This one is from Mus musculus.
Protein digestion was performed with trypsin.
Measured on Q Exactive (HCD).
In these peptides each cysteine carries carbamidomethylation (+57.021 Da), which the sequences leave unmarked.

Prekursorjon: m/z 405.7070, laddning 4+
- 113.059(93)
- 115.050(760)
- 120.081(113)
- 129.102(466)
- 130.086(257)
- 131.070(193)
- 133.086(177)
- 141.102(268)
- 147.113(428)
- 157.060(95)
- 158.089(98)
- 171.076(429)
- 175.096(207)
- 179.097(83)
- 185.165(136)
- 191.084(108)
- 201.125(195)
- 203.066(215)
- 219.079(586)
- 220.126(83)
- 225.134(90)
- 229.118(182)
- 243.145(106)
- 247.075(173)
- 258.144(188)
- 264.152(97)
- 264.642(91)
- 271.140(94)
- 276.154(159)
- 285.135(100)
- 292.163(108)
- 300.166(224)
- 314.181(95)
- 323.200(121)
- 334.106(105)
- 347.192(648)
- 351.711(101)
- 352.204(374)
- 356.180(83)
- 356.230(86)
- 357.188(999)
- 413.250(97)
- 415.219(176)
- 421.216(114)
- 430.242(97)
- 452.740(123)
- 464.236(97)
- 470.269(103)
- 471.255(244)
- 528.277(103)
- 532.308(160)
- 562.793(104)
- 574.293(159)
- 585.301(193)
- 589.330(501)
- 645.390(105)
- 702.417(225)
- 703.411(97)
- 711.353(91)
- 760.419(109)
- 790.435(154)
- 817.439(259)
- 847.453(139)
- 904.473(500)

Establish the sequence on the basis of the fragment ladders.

The precursor ion at m/z 405.7070 carries charge 4+, so its neutral mass is 1618.799 Da.

y ladder, read from the C-terminal end, beginning with water plus a proton (19.018):
y1 147.113: +128.095 = K
y2 276.154: +129.041 = E
y3 347.192: +71.038 = A
y(n) 589.330: +242.138 = a gap that fits E + L/I, or K + N (order open)
y(n) 702.417: +113.087 = L/I
y(n) 817.439: +115.022 = D
y(n) 904.473: +87.034 = S
Mass difference, last y ion to MH+: 715.33 = a gap of unknown composition

The b-ion series, read from the N-terminus, with a start of 1.007 (one proton):
b(n) 115.050: +114.043 = possibly N, or G + G
b(n) 357.188: +242.138 = a gap that fits E + L/I, or K + N (order open)
b(n) 470.269: +113.081 = L/I
b(n) 585.301: +115.032 = D

From b 585.301, y 904.473 and the neutral mass: 131.04 = M

These singly charged ions give only part of the sequence: [114.043 Da][242.138 Da]LDMSDL[242.138 Da]AEK. L stands for leucine or isoleucine, which have the same mass.

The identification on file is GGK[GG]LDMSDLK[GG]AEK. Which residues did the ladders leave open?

114.043 Da is GG, whose residues add up to 114.043.
242.138 Da is K[GG], whose residues add up to 242.138.
242.138 Da is K[GG], whose residues add up to 242.138.
Its calculated mass is 1618.798 Da, and the precursor gives 1618.799.

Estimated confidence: highly likely
Annotated peaks: y1 (147.113), y2 (276.154), y3 (347.192), y4 (589.330), y5 (702.417), y5^2 (351.711), y6 (817.439), y7 (904.473), y7^2 (452.740), b2 (115.050), b3 (357.188), b3^2 (179.097), b4 (470.269), b5 (585.301), y1-H2O (129.102), y1-NH3 (130.086), y2-H2O (258.144), internal MS-CO (191.084), internal LD-CO (201.125), internal SD (203.066), internal MS (219.079), internal LD (229.118), internal DM (247.075), internal GK[GG] (300.166), internal K[GG]A (314.181), internal DMS (334.106), internal K[GG]L (356.230), internal GK[GG]L (413.250), internal K[GG]LD (471.255), internal GK[GG]LD (528.277)